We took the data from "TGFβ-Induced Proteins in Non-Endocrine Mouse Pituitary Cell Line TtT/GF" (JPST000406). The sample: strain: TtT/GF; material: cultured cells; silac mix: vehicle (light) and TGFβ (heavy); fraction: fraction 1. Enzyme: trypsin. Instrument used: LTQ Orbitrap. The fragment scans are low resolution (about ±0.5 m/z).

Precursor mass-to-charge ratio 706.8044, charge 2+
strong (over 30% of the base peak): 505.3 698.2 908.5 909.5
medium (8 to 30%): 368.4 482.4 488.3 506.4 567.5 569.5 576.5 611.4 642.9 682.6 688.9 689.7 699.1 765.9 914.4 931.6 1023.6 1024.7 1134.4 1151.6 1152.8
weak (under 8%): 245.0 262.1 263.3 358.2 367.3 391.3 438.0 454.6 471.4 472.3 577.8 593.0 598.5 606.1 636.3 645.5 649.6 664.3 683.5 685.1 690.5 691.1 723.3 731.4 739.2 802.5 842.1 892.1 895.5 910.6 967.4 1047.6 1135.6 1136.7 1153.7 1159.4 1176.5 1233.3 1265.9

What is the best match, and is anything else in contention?
FNQDPEAEDEGR[+6.0201]
P(correct): 99%

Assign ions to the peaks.
y3	367.3
y4	482.4
y5	611.4
y6	682.6
y8	908.5
y9	1023.6
y10	1151.6
y10++	576.5
b2	262.1
b4	505.3
b6	731.4
b7	802.5
b8	931.6
y6-H2O	664.3
y10-H2O++	567.5
b4-NH3	488.3
prec-H2O++	698.2
b4 M+1	506.4
y8 M+1	909.5
y9 M+1	1024.7
y10 M+1	1152.8

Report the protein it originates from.
Arginyl-tRNA--protein transferase 1 (Ate1, Q9Z2A5), residues 451 to 462.

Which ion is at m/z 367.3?
The ion y3 accounts for m/z 367.3: the last 3 residues (EGR), charge 1+.

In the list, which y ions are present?
y3, y4, y5, y6, y8, y9 and y10.

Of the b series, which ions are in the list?
b2, b4, b6, b7 and b8.